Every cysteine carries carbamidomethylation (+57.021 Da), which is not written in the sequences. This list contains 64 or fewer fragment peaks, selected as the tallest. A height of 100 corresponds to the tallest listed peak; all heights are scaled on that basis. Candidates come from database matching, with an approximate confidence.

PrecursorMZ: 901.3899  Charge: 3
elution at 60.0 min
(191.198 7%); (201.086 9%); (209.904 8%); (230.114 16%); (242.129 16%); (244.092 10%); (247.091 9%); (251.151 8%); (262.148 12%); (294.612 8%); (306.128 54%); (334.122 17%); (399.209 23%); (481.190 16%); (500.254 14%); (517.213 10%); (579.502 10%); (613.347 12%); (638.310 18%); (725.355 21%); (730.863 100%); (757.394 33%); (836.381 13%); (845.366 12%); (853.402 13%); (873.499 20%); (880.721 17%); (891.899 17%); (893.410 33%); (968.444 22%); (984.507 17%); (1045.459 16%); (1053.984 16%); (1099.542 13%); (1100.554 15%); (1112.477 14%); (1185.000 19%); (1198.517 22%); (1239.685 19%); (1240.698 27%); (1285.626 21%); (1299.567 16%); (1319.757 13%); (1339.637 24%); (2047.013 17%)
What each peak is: 306.13 [a(2)] | 1198.52 [y(11)] | 968.44 [y(9)] | 725.36 [y(7)] | 1185.00 [y(21)++] | 638.31 [y(6)] | 334.12 [b(2)] | 1299.57 [y(12)] | 1053.98 [y(19)++] | 230.11 [int GAT] | 481.19 [b(3)] | 1045.46 [y(19)-NH3++] | 836.38 [y(8)-NH3] | 853.40 [y(8)]
Proposed peptides:
#1 M(ox)WFDNQIHEADTTEDQSGATFDK	70%
#2 MW(ox)FDNQIHEADTTEDQSGATFDK	20%
Neutral mass: 2701.148 Da

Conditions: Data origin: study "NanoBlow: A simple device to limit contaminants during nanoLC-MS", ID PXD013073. Origin (species): Mus musculus. Recorded for this sample: material: brain tryptic digest; dose: 100 ng peptide injected. Digestion: trypsin. Fragment spectra were generated by HCD and measured on Q Exactive.